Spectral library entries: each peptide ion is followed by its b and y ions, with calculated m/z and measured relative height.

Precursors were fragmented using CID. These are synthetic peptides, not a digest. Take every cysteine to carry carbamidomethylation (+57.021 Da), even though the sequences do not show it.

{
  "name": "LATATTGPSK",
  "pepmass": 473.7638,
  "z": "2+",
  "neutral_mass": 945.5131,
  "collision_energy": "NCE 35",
  "ions": {"147.113": [1, "y1"],"185.128": [27, "b2"],"234.145": [1, "y2"],"245.137": [1, "y5++"],"286.176": [10, "b3"],"295.661": [1, "y6++"],"331.179": [6, "y7++"],"331.198": [6, "y3"],"357.213": [6, "b4"],"381.703": [27, "y8++"],"388.219": [16, "y4"],"417.222": [1, "y9++"],"458.261": [4, "b5"],"489.267": [13, "y5"],"559.309": [6, "b6"],"590.314": [31, "y6"],"616.330": [3, "b7"],"661.352": [20, "y7"],"713.383": [1, "b8"],"762.399": [100, "y8"],"800.415": [2, "b9"],"833.436": [6, "y9"]}
}

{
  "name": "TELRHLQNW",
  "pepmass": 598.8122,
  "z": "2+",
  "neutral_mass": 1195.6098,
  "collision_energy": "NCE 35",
  "ions": {"205.097": [7, "y1"],"231.098": [4, "b2"],"319.140": [16, "y2"],"319.174": [16, "b5++"],"344.182": [1, "b3"],"349.174": [1, "y5++"],"375.716": [1, "b6++"],"439.746": [15, "b7++"],"447.199": [6, "y3"],"483.767": [15, "y7++"],"496.767": [100, "b8++"],"500.283": [10, "b4"],"548.288": [1, "y8++"],"560.283": [3, "y4"],"637.342": [10, "b5"],"697.342": [7, "y5"],"750.426": [28, "b6"],"853.443": [4, "y6"],"878.484": [37, "b7"],"966.527": [5, "y7"],"992.527": [1, "b8"],"1095.569": [1, "y8"]}
}

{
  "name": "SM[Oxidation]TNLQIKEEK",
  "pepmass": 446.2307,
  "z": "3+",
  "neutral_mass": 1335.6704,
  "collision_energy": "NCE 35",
  "ions": {"147.113": [1, "y1"],"203.103": [1, "y3++"],"235.075": [8, "b2"],"267.150": [1, "y4++"],"276.155": [9, "y2"],"323.692": [1, "y5++"],"336.122": [1, "b3"],"387.721": [2, "y6++"],"405.198": [1, "y3"],"444.263": [1, "y7++"],"450.165": [1, "b4"],"466.747": [1, "b8++"],"501.285": [9, "y8++"],"531.268": [4, "b9++"],"533.293": [2, "y4"],"551.809": [100, "y9++"],"563.249": [1, "b5"],"595.790": [2, "b10++"],"625.326": [3, "y10++"],"646.377": [2, "y5"],"691.308": [1, "b6"],"774.436": [1, "y6"],"804.392": [1, "b7"],"887.520": [1, "y7"],"932.487": [1, "b8"],"1001.563": [1, "y8"],"1061.530": [1, "b9"]}
}

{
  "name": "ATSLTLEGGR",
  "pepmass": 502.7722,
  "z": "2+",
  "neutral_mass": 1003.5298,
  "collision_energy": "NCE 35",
  "ions": {"173.092": [15, "b2"],"175.119": [4, "y1"],"232.140": [6, "y2"],"260.124": [3, "b3"],"266.148": [1, "y5++"],"289.162": [44, "y3"],"316.672": [1, "y6++"],"373.208": [20, "b4"],"373.214": [20, "y7++"],"416.730": [32, "y8++"],"418.204": [62, "y4"],"467.254": [7, "y9++"],"474.256": [23, "b5"],"531.289": [54, "y5"],"587.340": [26, "b6"],"632.336": [100, "y6"],"716.383": [20, "b7"],"745.420": [20, "y7"],"773.404": [4, "b8"],"830.425": [3, "b9"],"832.452": [62, "y8"]}
}

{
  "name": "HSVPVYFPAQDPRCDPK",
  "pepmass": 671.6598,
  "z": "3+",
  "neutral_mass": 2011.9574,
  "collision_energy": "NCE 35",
  "ions": {"211.113": [1, "b4++"],"225.098": [3, "b2"],"244.166": [20, "y2"],"260.115": [1, "y4++"],"324.167": [5, "b3"],"338.166": [1, "y5++"],"359.193": [1, "y3"],"386.692": [7, "y6++"],"421.219": [1, "b4"],"444.206": [2, "y7++"],"464.240": [1, "b8++"],"499.758": [1, "b9++"],"508.235": [1, "y8++"],"519.223": [1, "y4"],"520.288": [1, "b5"],"563.788": [1, "b10++"],"592.280": [1, "y10++"],"621.301": [1, "b11++"],"665.814": [2, "y11++"],"675.324": [1, "y5"],"683.351": [2, "b6"],"747.346": [1, "y12++"],"747.878": [1, "b13++"],"772.377": [3, "y6"],"796.880": [1, "y13++"],"827.893": [1, "b14++"],"830.420": [2, "b7"],"845.406": [32, "y14++"],"885.407": [100, "b15++"],"887.404": [2, "y7"],"894.941": [11, "y15++"],"927.472": [1, "b8"],"933.933": [1, "b16++"],"938.457": [6, "y16++"],"998.509": [1, "b9"],"1015.463": [1, "y8"],"1086.500": [1, "y9"],"1126.568": [1, "b10"],"1183.552": [1, "y10"],"1241.595": [11, "b11"],"1330.621": [1, "y11"]}
}

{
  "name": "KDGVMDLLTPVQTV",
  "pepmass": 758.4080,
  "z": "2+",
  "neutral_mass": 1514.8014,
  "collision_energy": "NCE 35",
  "ions": {"219.134": [1, "y2"],"244.129": [1, "b2"],"301.151": [1, "b3"],"347.193": [5, "y3"],"380.189": [1, "b7++"],"400.219": [2, "b4"],"436.731": [1, "b8++"],"446.261": [1, "y4"],"487.255": [1, "b9++"],"531.260": [4, "b5"],"543.314": [63, "y5"],"585.315": [2, "b11++"],"644.361": [55, "y6"],"646.286": [7, "b6"],"649.345": [13, "b12++"],"699.869": [43, "b13++"],"870.529": [5, "y8"],"872.455": [63, "b8"],"973.502": [100, "b9"],"985.556": [3, "y9"],"1070.555": [1, "b10"],"1116.597": [3, "y10"],"1169.623": [19, "b11"],"1215.665": [1, "y11"],"1272.687": [1, "y12"],"1297.682": [12, "b12"],"1387.714": [1, "y13"],"1398.730": [1, "b13"]}
}

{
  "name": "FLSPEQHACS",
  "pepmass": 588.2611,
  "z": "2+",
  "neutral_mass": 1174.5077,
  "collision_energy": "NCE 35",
  "ions": {"261.160": [36, "b2"],"266.081": [6, "y2"],"337.118": [2, "y3"],"348.192": [31, "b3"],"366.142": [1, "y6++"],"414.669": [19, "y7++"],"420.206": [1, "b7++"],"445.245": [1, "b4"],"455.725": [1, "b8++"],"458.185": [74, "y8++"],"474.177": [6, "y4"],"514.727": [5, "y9++"],"535.740": [30, "b9++"],"574.287": [3, "b5"],"602.235": [4, "y5"],"702.346": [3, "b6"],"731.278": [3, "y6"],"828.331": [73, "y7"],"839.405": [2, "b7"],"910.442": [6, "b8"],"915.362": [100, "y8"],"1028.447": [1, "y9"],"1070.472": [1, "b9"]}
}

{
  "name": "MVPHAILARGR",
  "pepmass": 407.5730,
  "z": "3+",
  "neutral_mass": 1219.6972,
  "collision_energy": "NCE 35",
  "ions": {"175.119": [1, "y1"],"230.143": [1, "y4++"],"231.116": [7, "b2"],"232.140": [1, "y2"],"233.118": [1, "b4++"],"286.685": [1, "y5++"],"325.178": [2, "b6++"],"328.169": [1, "b3"],"343.227": [1, "y6++"],"378.746": [2, "y7++"],"388.242": [3, "y3"],"417.239": [1, "b8++"],"447.275": [2, "y8++"],"459.279": [1, "y4"],"465.228": [1, "b4"],"495.801": [100, "y9++"],"536.265": [1, "b5"],"545.336": [3, "y10++"],"572.363": [1, "y5"],"649.349": [1, "b6"],"685.447": [1, "y6"],"756.484": [1, "y7"],"762.433": [1, "b7"],"989.571": [1, "b9"]}
}

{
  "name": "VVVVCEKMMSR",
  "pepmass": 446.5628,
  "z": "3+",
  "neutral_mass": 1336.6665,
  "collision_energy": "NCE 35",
  "ions": {"175.119": [3, "y1"],"197.099": [1, "y3++"],"199.144": [100, "b2"],"262.151": [3, "y2"],"298.213": [11, "b3"],"326.667": [1, "y5++"],"391.188": [3, "y6++"],"393.191": [6, "y3"],"397.281": [4, "b4"],"407.728": [5, "b7++"],"471.204": [17, "y7++"],"473.248": [3, "b8++"],"520.738": [62, "y8++"],"524.232": [7, "y4"],"538.769": [3, "b9++"],"557.312": [3, "b5"],"582.285": [3, "b10++"],"619.806": [44, "y10++"],"652.327": [1, "y5"],"686.354": [2, "b6"],"781.370": [1, "y6"],"814.449": [1, "b7"],"941.400": [1, "y7"],"945.490": [1, "b8"],"1040.469": [1, "y8"]}
}

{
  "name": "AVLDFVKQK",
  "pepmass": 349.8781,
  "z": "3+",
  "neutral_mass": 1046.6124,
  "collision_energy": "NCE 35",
  "ions": {"138.089": [1, "y2++"],"147.113": [1, "y1"],"171.113": [12, "b2"],"202.137": [1, "y3++"],"275.171": [1, "y2"],"284.197": [1, "b3"],"325.205": [3, "y5++"],"382.719": [2, "y6++"],"387.231": [1, "b7++"],"399.224": [1, "b4"],"403.266": [1, "y3"],"439.261": [100, "y7++"],"451.261": [1, "b8++"],"488.795": [8, "y8++"],"502.335": [1, "y4"],"546.292": [1, "b5"],"645.361": [1, "b6"],"649.403": [1, "y5"],"764.430": [1, "y6"],"773.456": [1, "b7"]}
}

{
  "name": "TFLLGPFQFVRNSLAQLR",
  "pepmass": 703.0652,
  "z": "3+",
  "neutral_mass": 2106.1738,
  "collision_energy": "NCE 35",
  "ions": {"244.153": [1, "y4++"],"249.123": [13, "b2"],"288.203": [1, "y2"],"344.211": [2, "y6++"],"362.207": [24, "b3"],"401.233": [1, "y7++"],"416.262": [1, "y3"],"475.292": [13, "b4"],"479.283": [2, "y8++"],"487.299": [12, "y4"],"528.817": [2, "y9++"],"532.313": [7, "b5"],"600.383": [3, "y5"],"602.352": [3, "y10++"],"629.366": [2, "b6"],"653.869": [2, "b11++"],"666.381": [3, "y11++"],"687.415": [2, "y6"],"710.890": [1, "b12++"],"739.915": [1, "y12++"],"754.406": [2, "b13++"],"776.434": [1, "b7"],"788.441": [28, "y13++"],"810.948": [5, "b14++"],"816.952": [89, "y14++"],"846.467": [3, "b15++"],"873.494": [47, "y15++"],"904.493": [2, "b8"],"910.496": [6, "b16++"],"930.036": [100, "y16++"],"957.559": [1, "y8"],"967.038": [1, "b17++"],"1003.570": [1, "y17++"],"1051.561": [1, "b9"],"1056.627": [1, "y9"],"1150.630": [1, "b10"],"1203.696": [1, "y10"],"1306.731": [1, "b11"],"1331.754": [1, "y11"],"1478.823": [1, "y12"],"1507.806": [1, "b13"]}
}